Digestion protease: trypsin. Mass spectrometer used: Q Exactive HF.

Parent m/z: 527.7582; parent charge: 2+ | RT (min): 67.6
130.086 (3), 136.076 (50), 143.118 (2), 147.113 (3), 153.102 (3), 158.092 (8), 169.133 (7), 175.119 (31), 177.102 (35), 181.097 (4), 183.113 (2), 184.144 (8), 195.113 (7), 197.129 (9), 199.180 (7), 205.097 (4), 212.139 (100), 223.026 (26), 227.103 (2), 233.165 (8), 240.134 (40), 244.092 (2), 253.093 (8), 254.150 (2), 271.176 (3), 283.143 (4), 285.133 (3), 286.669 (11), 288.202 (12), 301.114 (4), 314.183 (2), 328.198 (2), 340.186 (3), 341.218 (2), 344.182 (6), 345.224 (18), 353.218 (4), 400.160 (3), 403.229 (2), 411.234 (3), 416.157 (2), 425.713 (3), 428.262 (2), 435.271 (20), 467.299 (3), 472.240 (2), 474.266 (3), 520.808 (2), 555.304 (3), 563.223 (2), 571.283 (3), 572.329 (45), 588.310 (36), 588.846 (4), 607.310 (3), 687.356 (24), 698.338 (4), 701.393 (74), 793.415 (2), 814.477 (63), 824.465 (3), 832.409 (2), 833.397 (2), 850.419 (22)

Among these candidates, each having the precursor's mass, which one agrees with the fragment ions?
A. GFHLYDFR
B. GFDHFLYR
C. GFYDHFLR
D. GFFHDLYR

Answer: C
The b and y ions that match come to 4 for A, 4 for B, 10 for C and 4 for D.

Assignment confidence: firm, 99%
What each peak is:
- 175.12: y1
- 288.20: y2
- 435.27: y3
- 572.33: y4
- 286.67: y4++
- 687.36: y5
- 344.18: y5++
- 850.42: y6
- 425.71: y6++
- 205.10: b2
- 158.09: y1-NH3
- 271.18: y2-NH3
- 555.30: y4-NH3
- 832.41: y6-H2O
- 833.40: y6-NH3
- 177.10: a2
- 400.16: internal DHF
- 416.16: internal YDH
- 563.22: internal FYDH
- 136.08: immonium Y